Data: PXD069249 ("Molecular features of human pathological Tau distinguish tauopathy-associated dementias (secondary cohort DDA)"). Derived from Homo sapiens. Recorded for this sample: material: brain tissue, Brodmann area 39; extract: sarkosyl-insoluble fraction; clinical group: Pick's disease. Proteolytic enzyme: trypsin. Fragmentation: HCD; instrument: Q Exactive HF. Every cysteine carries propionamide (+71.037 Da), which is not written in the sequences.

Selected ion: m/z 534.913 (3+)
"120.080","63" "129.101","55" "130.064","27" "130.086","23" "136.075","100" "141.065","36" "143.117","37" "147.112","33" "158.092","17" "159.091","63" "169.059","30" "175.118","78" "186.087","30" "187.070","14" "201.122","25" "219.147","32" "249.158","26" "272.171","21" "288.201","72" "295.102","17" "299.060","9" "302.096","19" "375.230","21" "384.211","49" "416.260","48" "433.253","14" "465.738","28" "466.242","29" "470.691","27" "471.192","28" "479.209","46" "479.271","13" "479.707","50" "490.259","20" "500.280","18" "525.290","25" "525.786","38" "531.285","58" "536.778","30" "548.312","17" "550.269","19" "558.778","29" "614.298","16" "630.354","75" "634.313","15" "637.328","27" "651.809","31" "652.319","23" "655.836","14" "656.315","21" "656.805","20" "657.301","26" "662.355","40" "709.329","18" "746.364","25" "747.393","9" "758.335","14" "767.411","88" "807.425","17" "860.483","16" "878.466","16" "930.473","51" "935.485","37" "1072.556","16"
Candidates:
1. ANDGEWYHVDIQR (near certain)
Molecular formula: C70H99N21O23 | Monoisotopic mass: 1601.7223 Da | Share of listed intensity explained: 43% | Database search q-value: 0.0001 | Protein: Neurexin-3 (NRXN3, Q9Y4C0) | Residues the ladder does not order: A1-N2, G4-E5, I11-Q12
Annotated peaks:
* 136.075 = imm(Y)
* 158.092 = a2
* 159.091 = imm(W)
* 169.059 = b2-NH3
* 175.118 = y1
* 186.087 = b2
* 187.070 = int GE
* 302.096 = int DGE
* 384.211 = y6++
* 416.260 = y3
* 465.738 = y7++
* 466.242 = y7++ iso1
* 531.285 = y4
* 550.269 = y8-NH3++
* 558.778 = y8++
* 614.298 = y9-H2O++
* 630.354 = y5
* 651.809 = y10++
* 709.329 = y11++
* 767.411 = y6
* 930.473 = y7
Further peaks fit a co-eluting peptide: LYQQHGAGLFDVTR [z=3] - y3 375.230, y4 490.259, y5 637.328, y7 807.425, y8 878.466, y9 935.485